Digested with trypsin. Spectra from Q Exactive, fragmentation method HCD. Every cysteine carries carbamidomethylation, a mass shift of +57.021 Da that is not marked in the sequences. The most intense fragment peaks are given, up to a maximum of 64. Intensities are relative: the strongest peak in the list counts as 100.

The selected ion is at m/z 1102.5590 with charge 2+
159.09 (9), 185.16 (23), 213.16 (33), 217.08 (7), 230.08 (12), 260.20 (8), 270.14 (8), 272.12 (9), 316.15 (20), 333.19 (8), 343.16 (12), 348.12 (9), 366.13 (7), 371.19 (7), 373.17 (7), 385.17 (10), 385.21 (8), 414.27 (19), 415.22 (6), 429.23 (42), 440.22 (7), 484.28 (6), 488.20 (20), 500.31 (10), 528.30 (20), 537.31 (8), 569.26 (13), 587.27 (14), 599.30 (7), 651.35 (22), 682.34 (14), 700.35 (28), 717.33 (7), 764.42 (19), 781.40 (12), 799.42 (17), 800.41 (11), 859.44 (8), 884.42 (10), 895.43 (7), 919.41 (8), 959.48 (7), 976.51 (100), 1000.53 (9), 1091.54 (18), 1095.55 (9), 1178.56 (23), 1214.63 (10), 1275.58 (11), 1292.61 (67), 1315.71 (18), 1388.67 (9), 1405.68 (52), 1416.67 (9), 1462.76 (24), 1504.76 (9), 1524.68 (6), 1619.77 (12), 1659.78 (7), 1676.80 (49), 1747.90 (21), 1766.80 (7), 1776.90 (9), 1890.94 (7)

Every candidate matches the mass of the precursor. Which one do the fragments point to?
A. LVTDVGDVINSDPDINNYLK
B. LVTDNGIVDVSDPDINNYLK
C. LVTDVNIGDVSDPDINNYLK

Pick A, LVTDVGDVINSDPDINNYLK.

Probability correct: 99%
Marked peaks:
ion	m/z
a2	185.16
b2	213.16
int. TD	217.08
y2	260.20
int. DVG	272.12
int. VTD	316.15
int. DIN	343.16
int. VGDV	371.19
int. TDVG	373.17
int. VTDV	415.22
b4	429.23
int. PDIN	440.22
a5	500.31
b5	528.30
y4	537.31
y5	651.35
b7-H2O	682.34
b7	700.35
y6	764.42
b8-H2O	781.40
b8	799.42
y8-NH3	959.48
y8	976.51
y9	1091.54
b11-H2O	1095.55
y10	1178.56
y11-NH3	1275.58
y11	1292.61
y12-NH3	1388.67
y12	1405.68
y13	1504.76
y14	1619.77
y15-NH3	1659.78
y15	1676.80